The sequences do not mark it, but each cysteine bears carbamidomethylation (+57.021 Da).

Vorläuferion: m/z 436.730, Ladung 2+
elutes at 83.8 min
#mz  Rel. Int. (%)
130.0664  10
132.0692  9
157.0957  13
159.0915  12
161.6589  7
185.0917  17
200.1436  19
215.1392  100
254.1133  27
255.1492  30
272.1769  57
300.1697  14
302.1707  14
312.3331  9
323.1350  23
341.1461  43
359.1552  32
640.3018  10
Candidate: WLPSSSPV
Conf.: tentative
Measured neutral mass: 871.445 Da
Fragment ions:
m/z 157.0957: int. PS-CO
m/z 159.0915: imm W
m/z 185.0917: int. PS
m/z 215.1392: y2
m/z 272.1769: a2
m/z 300.1697: b2
m/z 302.1707: y3
m/z 359.1552: int. PSSS
m/z 640.3018: b6-H2O

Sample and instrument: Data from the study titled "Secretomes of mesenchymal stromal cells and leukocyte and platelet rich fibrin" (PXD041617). The sample was taken from Homo sapiens. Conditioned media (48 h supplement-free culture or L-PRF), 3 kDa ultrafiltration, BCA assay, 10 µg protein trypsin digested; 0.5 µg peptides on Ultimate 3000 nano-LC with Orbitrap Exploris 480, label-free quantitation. Sample details: material: L-PRF conditioned medium; extract: conditioned medium, 3 kDa ultrafiltration. For digestion, trypsin was used. Fragmented by HCD.